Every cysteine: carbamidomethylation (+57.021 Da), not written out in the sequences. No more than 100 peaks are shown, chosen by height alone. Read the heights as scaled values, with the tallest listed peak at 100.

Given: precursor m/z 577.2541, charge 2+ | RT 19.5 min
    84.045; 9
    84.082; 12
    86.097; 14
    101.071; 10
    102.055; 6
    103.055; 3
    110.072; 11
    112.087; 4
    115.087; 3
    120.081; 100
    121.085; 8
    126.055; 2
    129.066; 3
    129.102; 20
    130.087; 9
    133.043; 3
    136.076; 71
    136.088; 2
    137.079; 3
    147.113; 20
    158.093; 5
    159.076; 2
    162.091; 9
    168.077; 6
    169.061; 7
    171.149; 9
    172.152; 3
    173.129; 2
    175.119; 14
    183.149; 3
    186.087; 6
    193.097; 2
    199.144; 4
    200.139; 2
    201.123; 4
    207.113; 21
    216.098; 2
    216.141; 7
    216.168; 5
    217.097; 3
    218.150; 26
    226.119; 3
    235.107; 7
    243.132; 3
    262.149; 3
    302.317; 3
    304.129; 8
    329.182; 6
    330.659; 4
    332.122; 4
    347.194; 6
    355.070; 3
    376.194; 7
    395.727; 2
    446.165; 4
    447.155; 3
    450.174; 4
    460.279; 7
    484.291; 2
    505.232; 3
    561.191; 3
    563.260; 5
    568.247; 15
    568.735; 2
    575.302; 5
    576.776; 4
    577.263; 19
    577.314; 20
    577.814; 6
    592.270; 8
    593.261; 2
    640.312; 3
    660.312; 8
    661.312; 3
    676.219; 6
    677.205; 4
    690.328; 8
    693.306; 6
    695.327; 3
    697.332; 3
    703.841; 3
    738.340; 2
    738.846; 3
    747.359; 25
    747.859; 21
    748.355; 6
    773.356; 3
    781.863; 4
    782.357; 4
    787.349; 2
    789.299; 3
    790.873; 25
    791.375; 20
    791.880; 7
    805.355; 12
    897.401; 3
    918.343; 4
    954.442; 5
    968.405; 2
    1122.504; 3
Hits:
#1 QGYDDDLEAK (prob. 99%)
Modified residues: none; Calculated mass: 1152.4935 Da; Intensity explained: 39%; Backbone bonds with an ion: 8 of 9; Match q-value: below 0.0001; Order not shown by the fragments: Q1-G2
Assigned peaks:
136.076 → imm(Y)
218.150 → y2
147.113 → y1
129.102 → y1-H2O
568.247 → prec-H2O++
86.097 → imm(L/I)
805.355 → y7
84.082 → imm(K-NH3)
101.071 → a1
84.045 → imm(E-H2O)
130.087 → y1-NH3
690.328 → y6
460.279 → y4
169.061 → b2-NH3
168.077 → b2-H2O
329.182 → y3-H2O
347.194 → y3
186.087 → b2
676.219 → b6-H2O
102.055 → imm(E)
575.302 → y5
158.093 → a2
201.123 → y2-NH3
918.343 → b8-H2O
332.122 → b3-NH3
677.205 → b6-NH3
446.165 → b4-H2O
137.079 → imm(Y) isotope
789.299 → b7-H2O
561.191 → b5-H2O
447.155 → b4-NH3
200.139 → y2-H2O
787.349 → y7-H2O
568.735 → prec-NH3++
Likely interfering peptide: FSSQRPQGFTSESNR [z=3] - y1 175.119, b2 235.107, y3 376.194, y4 505.232, y5 592.270, y8 897.401

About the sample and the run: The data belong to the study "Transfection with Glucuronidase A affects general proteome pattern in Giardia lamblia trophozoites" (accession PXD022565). The sample was taken from Giardia duodenalis assemblage B. Conditions of this sample: strain: WBC6; material: trophozoites; genotype: wild type (untransfected); medium: modified TYI-S-33. Protease for the digest: trypsin. Note that the data were acquired on Q Exactive HF with HCD fragmentation.